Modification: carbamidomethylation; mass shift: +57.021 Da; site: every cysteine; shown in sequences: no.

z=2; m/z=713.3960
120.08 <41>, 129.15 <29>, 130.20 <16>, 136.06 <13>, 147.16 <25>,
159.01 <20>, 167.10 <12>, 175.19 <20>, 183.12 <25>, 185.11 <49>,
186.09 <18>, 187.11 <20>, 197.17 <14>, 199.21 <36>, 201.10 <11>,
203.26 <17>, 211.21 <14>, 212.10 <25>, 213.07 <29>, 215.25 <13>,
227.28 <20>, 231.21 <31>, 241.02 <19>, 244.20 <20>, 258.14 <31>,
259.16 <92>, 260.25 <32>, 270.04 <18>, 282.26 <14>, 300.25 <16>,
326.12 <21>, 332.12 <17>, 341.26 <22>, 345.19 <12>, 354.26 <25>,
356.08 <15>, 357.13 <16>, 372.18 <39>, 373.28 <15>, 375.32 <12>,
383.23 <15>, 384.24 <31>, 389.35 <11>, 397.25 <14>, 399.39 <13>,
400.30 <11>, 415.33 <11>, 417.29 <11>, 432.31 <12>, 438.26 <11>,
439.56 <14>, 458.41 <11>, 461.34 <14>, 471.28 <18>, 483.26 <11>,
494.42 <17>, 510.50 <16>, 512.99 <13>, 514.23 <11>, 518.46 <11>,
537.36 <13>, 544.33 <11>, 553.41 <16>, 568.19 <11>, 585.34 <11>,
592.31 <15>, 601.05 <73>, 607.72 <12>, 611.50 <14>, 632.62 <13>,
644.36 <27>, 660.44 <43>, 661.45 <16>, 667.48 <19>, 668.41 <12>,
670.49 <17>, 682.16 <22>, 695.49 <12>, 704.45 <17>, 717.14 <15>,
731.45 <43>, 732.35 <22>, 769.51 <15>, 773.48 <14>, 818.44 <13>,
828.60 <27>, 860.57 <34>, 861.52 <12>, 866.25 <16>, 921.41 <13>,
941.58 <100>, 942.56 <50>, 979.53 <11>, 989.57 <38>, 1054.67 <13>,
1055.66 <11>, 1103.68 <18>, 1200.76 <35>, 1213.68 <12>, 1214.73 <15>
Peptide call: LVSDEIVCHLIK
How sure: good
Modifications: only the fixed ones
Formula: C63H108N16O19S
Precursor mass error: +5.4 ppm
Intensity explained: 13%
Order not fixed by the main ion series: L1-V2, H9-I11
Fragment annotation: a2 at 185.11, y1-H2O at 129.15, b2 at 213.07, y1 at 147.16, y5 at 670.49, parent-H2O++ at 704.45, b3 at 300.25, y4 at 510.50, y6 at 769.51, b4-H2O at 397.25, b3-H2O at 282.26, y10 at 1213.68, b4 at 415.33, b5 at 544.33

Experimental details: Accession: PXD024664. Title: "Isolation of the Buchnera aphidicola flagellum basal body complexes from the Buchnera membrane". The sample was taken from Buchnera aphidicola str. APS (Acyrthosiphon pisum). Tests a procedure to isolate flagellum basal body complexes from the membrane of the aphid endosymbiont Buchnera aphidicola. Samples were taken at five successive purification steps (lysate, pH 10, first spin, third spin, final pellet) and analysed by proteomics to follow the enrichment of flagellum-related proteins. Sample conditions: strain: APS (symbiont of Acyrthosiphon pisum); material: Buchnera cells isolated from pea aphids; host: Acyrthosiphon pisum line LSR1, 4th instar. For digestion, trypsin was used. Instrument = Orbitrap Fusion. Low-resolution MS/MS; allow 0.5 m/z on fragment masses.